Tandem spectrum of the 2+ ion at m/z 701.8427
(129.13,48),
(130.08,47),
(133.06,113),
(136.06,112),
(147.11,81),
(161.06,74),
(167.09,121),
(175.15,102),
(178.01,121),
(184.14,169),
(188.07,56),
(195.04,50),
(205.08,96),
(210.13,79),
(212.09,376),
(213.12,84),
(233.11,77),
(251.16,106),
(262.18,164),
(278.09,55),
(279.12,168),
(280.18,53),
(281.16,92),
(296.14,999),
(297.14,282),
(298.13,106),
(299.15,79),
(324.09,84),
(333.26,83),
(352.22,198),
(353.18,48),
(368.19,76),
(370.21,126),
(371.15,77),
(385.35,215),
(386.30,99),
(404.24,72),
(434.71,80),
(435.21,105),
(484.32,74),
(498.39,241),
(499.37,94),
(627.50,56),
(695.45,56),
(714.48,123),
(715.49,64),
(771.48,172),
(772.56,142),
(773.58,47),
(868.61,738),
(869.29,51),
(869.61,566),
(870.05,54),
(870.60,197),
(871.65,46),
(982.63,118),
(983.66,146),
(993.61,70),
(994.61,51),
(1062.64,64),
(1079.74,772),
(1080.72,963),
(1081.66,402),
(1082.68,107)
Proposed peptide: C[+57.0215]YPNPGSELPLR (firm, 99%)
Mods: carbamidomethylation on C1 | Chemical formula: C61H95N17O19S | Calculated monoisotopic mass: 1401.6711 Da | Precursor error: -0.2 ppm | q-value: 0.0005 | Neutral mass: 1401.671 Da
What each peak is: y1+ 175.15, y3+ 385.35, y4+ 498.39, y5+ 627.50, y6+ 714.48, y7+ 771.48, y8+ 868.61, y9+ 982.63, y10+ 1079.74, b2+ 324.09, y10-NH3+ 1062.64, b3-NH3+ 404.24, a1+ 133.06, a2+ 296.14, imm Y 136.06, y4+ M+1 499.37, y6+ M+1 715.49

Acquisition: The proteins were cleaved with trypsin. Fragment ions were generated by HCD. The fragment scans are low resolution (about ±0.5 m/z).